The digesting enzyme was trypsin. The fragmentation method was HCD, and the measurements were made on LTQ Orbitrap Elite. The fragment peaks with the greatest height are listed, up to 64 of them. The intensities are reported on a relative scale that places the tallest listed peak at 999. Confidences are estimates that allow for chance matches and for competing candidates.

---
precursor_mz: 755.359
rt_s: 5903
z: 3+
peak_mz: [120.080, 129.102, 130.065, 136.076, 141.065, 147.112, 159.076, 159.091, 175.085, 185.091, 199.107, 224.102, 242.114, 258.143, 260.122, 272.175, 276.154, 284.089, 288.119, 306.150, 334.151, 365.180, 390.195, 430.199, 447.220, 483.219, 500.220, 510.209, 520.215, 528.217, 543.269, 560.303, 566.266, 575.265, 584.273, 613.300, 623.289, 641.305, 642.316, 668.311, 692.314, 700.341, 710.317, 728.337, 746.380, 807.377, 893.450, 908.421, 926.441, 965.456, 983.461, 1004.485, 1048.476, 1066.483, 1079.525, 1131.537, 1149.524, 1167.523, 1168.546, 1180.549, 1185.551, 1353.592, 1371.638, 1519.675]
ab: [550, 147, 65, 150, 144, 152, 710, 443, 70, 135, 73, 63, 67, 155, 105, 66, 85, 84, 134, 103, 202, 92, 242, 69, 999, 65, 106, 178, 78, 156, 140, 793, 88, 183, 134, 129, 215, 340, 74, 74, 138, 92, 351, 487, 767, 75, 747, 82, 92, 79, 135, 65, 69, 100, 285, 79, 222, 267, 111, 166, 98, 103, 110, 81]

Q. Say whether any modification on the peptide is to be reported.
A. Yes, it bears carbamidomethylation on E13.

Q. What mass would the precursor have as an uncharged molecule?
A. The value is 2263.055 Da, the product of (m/z − 1.00728) and 3.

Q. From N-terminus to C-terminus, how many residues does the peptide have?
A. The peptide has 20 residues.

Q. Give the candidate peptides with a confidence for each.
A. EGFGHLSPTGTTE(+57.02)FWLGNEK, probability 0.90

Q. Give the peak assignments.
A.
120.080  F immonium
129.102  y1-H2O
147.112  y1
159.076  a2
159.091  W immonium
185.091  int(SP)
199.107  int(PT)
242.114  int(TGT-H2O)
258.143  y2-H2O
260.122  int(TGT)
276.154  y2
288.119  int(TE(+57.02))
306.150  a3
365.180  y6-NH3^2
390.195  y3
430.199  y4-NH3
447.220  y4
483.219  b10-H2O^2
510.209  b5-H2O
520.215  int(E(+57.02)FW)
528.217  b5
543.269  y5-NH3
560.303  y5
584.273  b12-H2O^2
623.289  b6-H2O
641.305  b6
700.341  a7
710.317  b7-H2O
728.337  b7
746.380  y6
807.377  b8-H2O
893.450  y7
908.421  b9-H2O
926.441  b9
965.456  b10-H2O
983.461  b10
1066.483  b11-H2O
1079.525  y8
1167.523  b12-H2O
1180.549  y9
1185.551  b12
1353.592  b13-H2O
1371.638  b13

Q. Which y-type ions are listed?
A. y1, y2, y3, y4, y5, y6, y7, y8 and y9.

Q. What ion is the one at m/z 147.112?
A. The ion y1 gives the peak at m/z 147.112; it corresponds to the last residue (K), charge 1+.

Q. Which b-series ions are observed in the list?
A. b5, b6, b7, b9, b10, b12 and b13.

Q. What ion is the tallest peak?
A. The signal at m/z 447.220 corresponds to y4, namely the last 4 residues (GNEK), charge 1+.